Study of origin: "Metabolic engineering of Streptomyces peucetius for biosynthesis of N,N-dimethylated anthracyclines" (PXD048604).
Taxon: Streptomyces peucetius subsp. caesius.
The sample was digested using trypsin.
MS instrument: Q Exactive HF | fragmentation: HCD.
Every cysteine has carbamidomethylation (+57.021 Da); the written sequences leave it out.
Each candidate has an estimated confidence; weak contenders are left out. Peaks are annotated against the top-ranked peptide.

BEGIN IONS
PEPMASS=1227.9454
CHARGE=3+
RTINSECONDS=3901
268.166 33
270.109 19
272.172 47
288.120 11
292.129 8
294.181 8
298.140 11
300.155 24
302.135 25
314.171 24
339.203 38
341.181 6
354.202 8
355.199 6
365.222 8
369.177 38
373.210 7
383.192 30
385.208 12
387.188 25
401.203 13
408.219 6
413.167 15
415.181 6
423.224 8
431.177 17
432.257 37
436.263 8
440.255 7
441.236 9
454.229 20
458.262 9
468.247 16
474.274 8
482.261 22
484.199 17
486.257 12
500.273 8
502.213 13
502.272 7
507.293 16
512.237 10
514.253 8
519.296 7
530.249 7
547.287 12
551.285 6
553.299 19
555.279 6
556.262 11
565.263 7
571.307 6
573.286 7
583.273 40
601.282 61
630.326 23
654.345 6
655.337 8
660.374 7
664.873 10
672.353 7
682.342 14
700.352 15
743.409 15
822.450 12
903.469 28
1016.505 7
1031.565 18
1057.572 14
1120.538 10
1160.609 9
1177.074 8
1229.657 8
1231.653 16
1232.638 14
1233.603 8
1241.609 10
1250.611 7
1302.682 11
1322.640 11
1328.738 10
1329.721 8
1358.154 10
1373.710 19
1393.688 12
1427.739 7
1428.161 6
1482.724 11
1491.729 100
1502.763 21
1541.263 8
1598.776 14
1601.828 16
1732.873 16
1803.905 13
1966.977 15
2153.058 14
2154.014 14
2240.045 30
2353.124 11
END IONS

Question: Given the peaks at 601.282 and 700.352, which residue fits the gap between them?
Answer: Subtraction gives 99.070, which matches the residue mass of valine (V) (99.068).

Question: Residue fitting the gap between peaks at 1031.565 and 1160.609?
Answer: The spacing comes out at 129.044. That corresponds to glutamate (E), residue mass 129.043.

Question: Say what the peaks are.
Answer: 432.257 y3; 547.287 y4; 660.374 y5; 903.469 y7; 1031.565 y8; 1160.609 y9; 1231.653 y10; 1302.682 y11; 1373.710 y12; 1502.763 y13; 1601.828 y14; 1732.873 y15; 1803.905 y16; 1966.977 y17; 2153.058 y19; 2240.045 y20; 1120.538 y20 2+; 2353.124 y21; 1177.074 y21 2+; 1322.640 y23 2+; 1358.154 y24 2+; 1393.688 y25 2+; 1491.729 y27 2+; 1541.263 y28 2+; 1598.776 y29 2+; 300.155 b3; 387.188 b4; 486.257 b5; 601.282 b6; 700.352 b7; 530.249 y4-NH3; 1482.724 y27-H2O 2+; 369.177 b4-H2O; 468.247 b5-H2O; 583.273 b6-H2O; 682.342 b7-H2O; 458.262 a5; 573.286 a6; 672.353 a7; 268.166 PVA internal; 270.109 AES-H2O internal; 288.120 AES internal; 292.129 YQ internal; 302.135 SVD internal; 314.171 VDV internal; 339.203 PVAA internal; 401.203 SVDV internal; 431.177 ESVD internal; 630.326 PVAAYQ internal

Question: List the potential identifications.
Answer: VAESVDVPVAAYQISGEYAMVEAAAEKGWIDREK
How sure: firm
Competing matches: -

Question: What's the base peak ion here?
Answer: Ion: y27 2+. m/z: 1491.729. Corresponds to the last 27 residues (PVAAYQISGEYAMVEAAAEKGWIDREK), charge 2+.

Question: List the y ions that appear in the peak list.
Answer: y3, y4, y5, y7, y8, y9, y10, y11, y12, y13, y14, y15, y16, y17, y19, y20, y21, y23, y24, y25, y27, y28 and y29.

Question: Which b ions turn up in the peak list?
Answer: b3, b4, b5, b6 and b7.

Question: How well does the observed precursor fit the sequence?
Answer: That is an error of +3.0 ppm, since the calculated m/z is 1227.9417.